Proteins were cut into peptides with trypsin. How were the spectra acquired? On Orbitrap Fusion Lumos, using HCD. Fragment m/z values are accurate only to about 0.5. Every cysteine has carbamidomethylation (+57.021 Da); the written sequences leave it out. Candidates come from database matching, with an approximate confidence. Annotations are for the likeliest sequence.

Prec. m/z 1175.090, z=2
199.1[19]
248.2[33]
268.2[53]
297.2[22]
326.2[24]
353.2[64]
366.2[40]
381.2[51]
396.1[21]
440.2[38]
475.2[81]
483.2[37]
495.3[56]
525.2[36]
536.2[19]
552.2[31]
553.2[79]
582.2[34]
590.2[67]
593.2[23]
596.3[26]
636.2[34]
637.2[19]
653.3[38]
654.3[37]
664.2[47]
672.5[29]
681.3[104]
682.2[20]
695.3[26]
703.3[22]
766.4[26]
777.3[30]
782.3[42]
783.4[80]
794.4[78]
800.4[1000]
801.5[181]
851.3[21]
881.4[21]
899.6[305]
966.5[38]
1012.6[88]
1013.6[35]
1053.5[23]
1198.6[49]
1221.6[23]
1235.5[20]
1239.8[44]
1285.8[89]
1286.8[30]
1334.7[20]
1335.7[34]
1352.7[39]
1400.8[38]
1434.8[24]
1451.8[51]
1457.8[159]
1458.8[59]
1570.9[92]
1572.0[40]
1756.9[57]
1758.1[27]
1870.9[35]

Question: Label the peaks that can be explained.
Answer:
248.2,y2
475.2,y4
590.2,y5
703.3,y6
800.4,y7
899.6,y8
1012.6,y9
1198.6,y10
1285.8,y11
1400.8,y12
1457.8,y13
1570.9,y14
1756.9,y16
1870.9,y17
199.1,b2
366.2,b3
593.2,b5
782.3,y7-H2O
783.4,y7-NH3
881.4,y8-H2O
268.2,b3-H3PO4
381.2,b4-H3PO4
495.3,b5-H3PO4
552.2,b6-H3PO4
681.3,b7-H3PO4
794.4,b8-H3PO4
851.3,b9-H3PO4
966.5,b10-H3PO4
1053.5,b11-H3PO4
1239.8,b12-H3PO4
1352.7,b13-H3PO4
1451.8,b14-H3PO4
682.2,b7-H3PO4 isotope
801.5,y7 isotope
1013.6,y9 isotope
1286.8,y11 isotope
1458.8,y13 isotope
1572.0,y14 isotope
1758.1,y16 isotope

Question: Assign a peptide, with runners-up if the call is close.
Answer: {"VVS(+79.97)LNGELGDSWIVPLDNLTK": "high"}

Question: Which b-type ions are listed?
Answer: b2, b3 and b5.

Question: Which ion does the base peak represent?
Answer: m/z 800.4 = y7; the last 7 residues (PLDNLTK), charge 1+.

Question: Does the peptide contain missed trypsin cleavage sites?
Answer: Missed cleavages: none.